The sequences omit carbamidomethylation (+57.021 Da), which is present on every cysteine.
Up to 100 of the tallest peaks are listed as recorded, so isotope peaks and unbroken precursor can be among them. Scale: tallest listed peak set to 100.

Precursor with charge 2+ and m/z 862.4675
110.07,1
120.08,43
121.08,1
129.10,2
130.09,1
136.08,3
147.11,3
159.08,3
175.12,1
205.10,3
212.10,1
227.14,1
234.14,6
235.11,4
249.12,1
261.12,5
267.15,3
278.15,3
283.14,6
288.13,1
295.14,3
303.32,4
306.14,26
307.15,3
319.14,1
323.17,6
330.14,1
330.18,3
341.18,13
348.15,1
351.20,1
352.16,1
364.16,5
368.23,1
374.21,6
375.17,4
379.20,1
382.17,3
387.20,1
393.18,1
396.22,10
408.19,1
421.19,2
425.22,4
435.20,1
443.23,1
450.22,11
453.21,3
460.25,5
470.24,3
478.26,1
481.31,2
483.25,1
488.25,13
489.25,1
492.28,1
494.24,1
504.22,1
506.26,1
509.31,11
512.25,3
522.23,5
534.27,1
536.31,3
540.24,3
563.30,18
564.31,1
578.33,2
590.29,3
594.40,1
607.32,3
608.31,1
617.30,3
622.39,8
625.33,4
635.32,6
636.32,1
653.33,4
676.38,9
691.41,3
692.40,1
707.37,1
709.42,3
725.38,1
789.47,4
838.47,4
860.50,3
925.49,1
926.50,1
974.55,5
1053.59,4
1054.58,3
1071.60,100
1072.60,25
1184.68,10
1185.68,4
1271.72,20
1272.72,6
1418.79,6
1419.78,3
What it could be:
#1 TGFFSLPNALILSESK | 99%
Mods: none; Molecular formula: C80H126N18O24; Calculated mass: 1722.9192 Da; Mass error: +0.7 ppm; Explained intensity: 78%; Cleavages seen: 13 of 15; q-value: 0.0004; Observed mass: 1722.920 Da
Fragment annotation:
147.11 → y1
234.14 → y2
450.22 → y4
563.30 → y5
676.38 → y6
789.47 → y7
860.50 → y8
974.55 → y9
1071.60 → y10
536.31 → y10++
1184.68 → y11
1271.72 → y12
1418.79 → y13
159.08 → b2
306.14 → b3
453.21 → b4
540.24 → b5
653.33 → b6
129.10 → y1-H2O
130.09 → y1-NH3
1053.59 → y10-H2O
1054.58 → y10-NH3
288.13 → b3-H2O
435.20 → b4-H2O
522.23 → b5-H2O
635.32 → b6-H2O
278.15 → a3
425.22 → a4
512.25 → a5
625.33 → a6
205.10 → internal GF
212.10 → internal PN
235.11 → internal FS
267.15 → internal FF-CO
283.14 → internal PNA
295.14 → internal FF
352.16 → internal GFF
364.16 → internal FFS-H2O
382.17 → internal FFS
396.22 → internal LPNA
509.31 → internal PNALI
622.39 → internal PNALIL
120.08 → F immonium
121.08 → F immonium 13C
307.15 → b3 13C
564.31 → y5 13C
636.32 → b6-H2O 13C
1072.60 → y10 13C
1185.68 → y11 13C
1272.72 → y12 13C
1419.78 → y13 13C

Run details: The sample: organism: microbial mat metagenome (Epsilon- and Gammaproteobacteria); material: filamentous microbial biofilm; setting: shallow-water marine gas vent, about 3 m depth; extract: total protein, Laemmli buffer and urea, in-gel trypsin digest; method: label-free nanoLC-MS/MS, C18, Q Exactive HF, data-dependent acquisition. Proteins were cut into peptides with trypsin.